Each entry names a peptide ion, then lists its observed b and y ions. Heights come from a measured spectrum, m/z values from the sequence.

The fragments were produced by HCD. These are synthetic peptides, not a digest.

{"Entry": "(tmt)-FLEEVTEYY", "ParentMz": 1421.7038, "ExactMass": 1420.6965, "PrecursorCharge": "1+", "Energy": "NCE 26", "ions": {"377.2386": [70, "b1"],"490.3227": [110, "b2"],"619.3653": [200, "b3"],"748.4079": [470, "b4"],"847.4763": [719, "b5"],"948.5240": [390, "b6"],"1077.5665": [999, "b7"],"1240.6299": [879, "b8"]}}

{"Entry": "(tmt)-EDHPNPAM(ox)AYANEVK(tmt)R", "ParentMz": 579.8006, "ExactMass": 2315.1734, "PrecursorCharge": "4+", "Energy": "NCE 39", "ions": {"175.1190": [100, "y1"],"306.1530": [170, "b3++"],"316.2263": [60, "y3++"],"354.6794": [40, "b4++"],"359.2128": [80, "b1"],"380.7476": [10, "y4++"],"411.7008": [559, "b5++"],"437.7690": [30, "y5++"],"460.2272": [100, "b6++"],"474.2397": [989, "b2"],"495.7458": [60, "b7++"],"498.9361": [110, "y11+++"],"554.8193": [170, "y7++"],"569.2634": [30, "b8++"],"590.3378": [310, "y8++"],"604.7820": [20, "b9++"],"611.2986": [999, "b3"],"663.8555": [160, "y9++"],"699.3741": [120, "y10++"],"747.9005": [230, "y11++"],"760.4879": [10, "y4"],"804.9219": [20, "y12++"],"822.3943": [80, "b5"],"874.5308": [20, "y5"],"945.5679": [30, "y6"],"1108.6312": [30, "y7"],"1179.6683": [20, "y8"]}}

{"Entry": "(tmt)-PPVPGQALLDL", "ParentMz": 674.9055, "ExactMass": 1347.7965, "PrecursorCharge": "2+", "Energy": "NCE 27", "ions": {"132.1019": [33, "y1"],"247.1288": [147, "y2"],"360.2129": [115, "y3"],"473.2970": [33, "y4"],"523.3442": [999, "b3"],"677.4184": [33, "b5"],"805.4769": [164, "b6"],"826.4669": [229, "y8"],"876.5141": [573, "b7"],"989.5981": [393, "b8"],"1102.6823": [66, "b9"],"1217.7091": [33, "b10"]}}